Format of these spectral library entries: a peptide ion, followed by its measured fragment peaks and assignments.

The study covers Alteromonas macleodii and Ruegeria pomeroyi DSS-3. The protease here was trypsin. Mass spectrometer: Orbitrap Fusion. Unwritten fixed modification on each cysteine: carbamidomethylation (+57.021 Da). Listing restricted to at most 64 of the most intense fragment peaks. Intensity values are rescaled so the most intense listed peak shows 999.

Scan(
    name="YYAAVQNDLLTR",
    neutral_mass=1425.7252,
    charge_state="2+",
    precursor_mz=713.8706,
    mz_array=[159.091,175.119,185.092,197.128,201.123,207.112,212.103,213.087,214.155,215.139,227.066,228.134,230.113,235.107,242.149,245.076,276.166,283.140,288.203,299.139,301.150,306.145,325.187,327.133,343.197,369.214,377.218,389.250,398.170,405.214,430.278,441.210,469.208,502.334,529.346,542.309,617.359,642.285,657.403,659.310,689.373,704.407,704.908,731.403,772.392,785.463,804.397,824.424,841.452,842.440,859.462,873.442,899.506,958.531,967.460,972.508,983.518,1012.585,1029.567,1081.504,1085.591,1100.604,1196.708,1263.672],
    intensity_array=[65,255,56,103,42,64,70,62,51,61,54,71,129,103,80,143,94,57,52,999,49,143,150,574,117,44,44,88,418,45,68,55,94,245,47,68,82,46,59,346,79,54,84,261,82,66,51,105,67,137,552,269,184,413,50,260,78,172,429,49,122,668,80,47],
    ion=["","y1","","","","internal YA-CO","","","","","","internal VQ","","internal YA","internal AAV","","y2","","","a2","","internal YAA","","b2","","","","y3","b3","internal YAAV","","a4","b4","y4","","","y5","","","","","","","y6","","","","","y7-H2O","y7-NH3","y7","","","y8","","","","","y9","","","y10","","y11"]
)
How sure: 0.99

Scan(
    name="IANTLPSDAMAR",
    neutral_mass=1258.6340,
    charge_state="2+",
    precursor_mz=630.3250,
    mz_array=[157.133,159.076,169.097,173.074,173.092,173.128,175.119,185.129,185.165,186.087,187.071,195.076,198.087,201.123,210.025,212.103,213.160,215.139,216.099,226.118,230.113,244.129,269.124,272.124,276.166,278.153,287.135,299.171,311.171,342.203,355.196,382.209,389.253,400.219,425.221,448.234,526.269,537.314,575.313,591.273,615.383,714.328,714.448,733.347,747.345,756.395,757.404,761.417,804.383,815.375,835.343,846.486,848.447,860.433,902.412,934.411,961.479,987.526,1012.472,1013.447,1030.461,1046.522,1047.496,1160.468],
    intensity_array=[76,50,59,55,51,75,270,108,277,64,52,172,95,74,123,85,234,55,96,59,348,47,127,49,52,114,78,50,64,52,57,160,66,88,70,159,97,48,65,61,109,111,74,46,999,46,110,59,95,81,122,50,184,83,195,163,67,65,49,170,96,50,143,78],
    ion=["a2","","","","","","y1","b2","","","","","","","","","","","","","","","internal ANT-H2O","","","","internal ANT","b3","","","","b4-H2O","","b4","","y4","","","","","","","","","y7","","","","","","","","","y8","","","y9","","","","","","",""]
)
How sure: 0.99